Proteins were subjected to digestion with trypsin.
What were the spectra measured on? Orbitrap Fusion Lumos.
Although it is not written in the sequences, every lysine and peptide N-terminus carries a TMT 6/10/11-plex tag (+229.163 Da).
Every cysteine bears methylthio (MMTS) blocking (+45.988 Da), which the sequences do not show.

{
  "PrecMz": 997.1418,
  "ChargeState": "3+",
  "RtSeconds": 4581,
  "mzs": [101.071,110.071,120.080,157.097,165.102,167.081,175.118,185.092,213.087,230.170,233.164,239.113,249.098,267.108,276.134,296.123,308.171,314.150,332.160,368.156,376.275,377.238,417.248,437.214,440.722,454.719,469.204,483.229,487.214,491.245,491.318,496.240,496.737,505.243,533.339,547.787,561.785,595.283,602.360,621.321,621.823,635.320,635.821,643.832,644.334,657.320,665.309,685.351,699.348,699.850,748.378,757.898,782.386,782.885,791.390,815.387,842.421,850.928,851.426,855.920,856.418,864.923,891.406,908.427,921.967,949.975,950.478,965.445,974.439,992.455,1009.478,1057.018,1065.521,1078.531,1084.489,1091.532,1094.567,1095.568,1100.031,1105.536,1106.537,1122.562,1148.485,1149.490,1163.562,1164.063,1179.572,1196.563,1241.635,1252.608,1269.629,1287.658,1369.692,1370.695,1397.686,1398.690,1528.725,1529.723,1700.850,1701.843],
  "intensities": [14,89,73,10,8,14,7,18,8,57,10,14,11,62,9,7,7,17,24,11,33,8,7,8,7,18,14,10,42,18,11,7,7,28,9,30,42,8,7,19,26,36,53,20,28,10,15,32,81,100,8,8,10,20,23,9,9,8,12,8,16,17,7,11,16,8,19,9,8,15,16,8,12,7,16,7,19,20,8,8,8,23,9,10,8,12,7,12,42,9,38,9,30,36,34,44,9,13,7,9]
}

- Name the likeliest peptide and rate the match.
  FRCPETLFQPSFIGM(ox)ESAGIHETT
Confidence in the match: 99%

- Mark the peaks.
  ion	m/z
imm Q	101.071
imm H	110.071
imm F	120.080
tag ion	230.170
int GIH	308.171
int PSF-H2O	314.150
int PSF	332.160
int HET	368.156
b1	377.238
int GIHE	437.214
b5++	454.719
y4-H2O	469.204
y4	487.214
b6-H2O++	496.240
b6-H2O++ isotope	496.737
b6++	505.243
b2	533.339
b7++	561.785
b8++	635.320
b8++ isotope	635.821
y6	657.320
b3-NH3	665.309
b9++	699.348
b9++ isotope	699.850
b11-H2O++	782.386
b11++	791.390
y8	815.387
b12-H2O++	855.920
b12-NH3++	856.418
b12++	864.923
b5-NH3	891.406
b5	908.427
b14++	949.975
b6-NH3	992.455
b6	1009.478
y11-CH4SO	1084.489
a7	1094.567
a7 isotope	1095.568
b7-NH3	1105.536
b7-NH3 isotope	1106.537
b7	1122.562
y11	1148.485
y11 isotope	1149.490
a8	1241.635
b8-NH3	1252.608
b8	1269.629
a9	1369.692
a9 isotope	1370.695
b9	1397.686
b9 isotope	1398.690
y15-CH4SO	1528.725
y15-CH4SO isotope	1529.723